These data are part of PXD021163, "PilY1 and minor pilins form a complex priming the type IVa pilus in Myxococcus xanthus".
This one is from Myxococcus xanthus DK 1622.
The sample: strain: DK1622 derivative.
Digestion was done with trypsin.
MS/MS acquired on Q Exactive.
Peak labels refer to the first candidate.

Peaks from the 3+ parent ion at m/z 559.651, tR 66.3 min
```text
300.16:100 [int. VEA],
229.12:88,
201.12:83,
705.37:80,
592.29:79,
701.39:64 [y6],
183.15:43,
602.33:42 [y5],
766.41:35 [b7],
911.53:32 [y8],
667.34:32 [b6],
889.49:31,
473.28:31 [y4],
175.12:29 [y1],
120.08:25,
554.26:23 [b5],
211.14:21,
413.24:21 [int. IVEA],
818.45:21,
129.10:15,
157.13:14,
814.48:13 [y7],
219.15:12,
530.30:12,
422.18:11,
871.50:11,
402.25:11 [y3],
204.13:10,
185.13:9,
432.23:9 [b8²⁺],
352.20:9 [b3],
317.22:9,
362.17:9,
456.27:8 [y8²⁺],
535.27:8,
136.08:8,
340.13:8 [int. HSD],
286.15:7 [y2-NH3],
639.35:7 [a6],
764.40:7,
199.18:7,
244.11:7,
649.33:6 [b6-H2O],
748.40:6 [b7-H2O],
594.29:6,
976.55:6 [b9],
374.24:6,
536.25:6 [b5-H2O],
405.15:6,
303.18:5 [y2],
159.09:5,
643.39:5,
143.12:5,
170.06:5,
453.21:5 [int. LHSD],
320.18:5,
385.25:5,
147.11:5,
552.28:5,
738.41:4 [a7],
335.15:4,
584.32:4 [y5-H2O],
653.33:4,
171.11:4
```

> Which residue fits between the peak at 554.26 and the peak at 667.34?
The spacing of 113.08 matches leucine or isoleucine (L/I), whose residue mass is 113.08.

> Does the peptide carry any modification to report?
No.

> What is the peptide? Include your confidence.
TLHSDIVPIVEAVQR
Estimated confidence: secure, 99%
Other candidates: none

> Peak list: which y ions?
y1, y2, y3, y4, y5, y6, y7 and y8.